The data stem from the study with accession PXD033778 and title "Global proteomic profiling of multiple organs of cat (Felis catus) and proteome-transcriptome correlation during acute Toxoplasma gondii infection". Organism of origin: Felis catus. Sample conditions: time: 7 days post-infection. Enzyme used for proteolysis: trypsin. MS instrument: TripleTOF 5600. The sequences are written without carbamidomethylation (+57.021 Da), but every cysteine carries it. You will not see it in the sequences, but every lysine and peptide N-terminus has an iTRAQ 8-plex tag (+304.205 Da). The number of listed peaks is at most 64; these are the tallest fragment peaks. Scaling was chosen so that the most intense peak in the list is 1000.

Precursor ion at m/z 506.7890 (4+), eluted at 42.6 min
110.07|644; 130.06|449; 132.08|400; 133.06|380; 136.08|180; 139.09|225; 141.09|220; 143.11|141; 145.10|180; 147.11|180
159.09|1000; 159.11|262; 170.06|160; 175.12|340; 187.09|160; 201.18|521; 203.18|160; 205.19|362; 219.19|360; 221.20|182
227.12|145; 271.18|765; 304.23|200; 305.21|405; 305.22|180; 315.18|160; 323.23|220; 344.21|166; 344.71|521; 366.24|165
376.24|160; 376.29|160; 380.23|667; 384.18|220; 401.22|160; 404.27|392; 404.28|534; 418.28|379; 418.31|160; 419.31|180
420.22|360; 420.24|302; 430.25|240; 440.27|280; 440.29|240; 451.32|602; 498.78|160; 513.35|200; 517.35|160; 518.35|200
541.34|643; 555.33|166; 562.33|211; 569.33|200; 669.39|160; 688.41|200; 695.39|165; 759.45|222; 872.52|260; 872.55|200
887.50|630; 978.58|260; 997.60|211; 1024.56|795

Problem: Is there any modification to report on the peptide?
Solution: No reportable modification.

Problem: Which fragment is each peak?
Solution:
imm(H) 110.07
imm(W) 159.09
b2(2+) 271.18
cleaved tag 305.22
b3(2+) 344.71
a1 376.29
b4(2+) 380.23
b1 404.28
y1 451.32
a2 513.35
b2 541.34
b3 688.41
y3 695.39
b4 759.45
b5 872.52

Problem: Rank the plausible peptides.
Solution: VHFALLGTWDEK - 99%

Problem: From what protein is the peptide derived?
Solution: Oxysterol-binding protein (OSBP, A0ABI8APW9), residues 639 to 650.

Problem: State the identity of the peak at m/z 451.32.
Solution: The annotation at m/z 451.32 is y1, which stands for the last residue (K), charge 1+.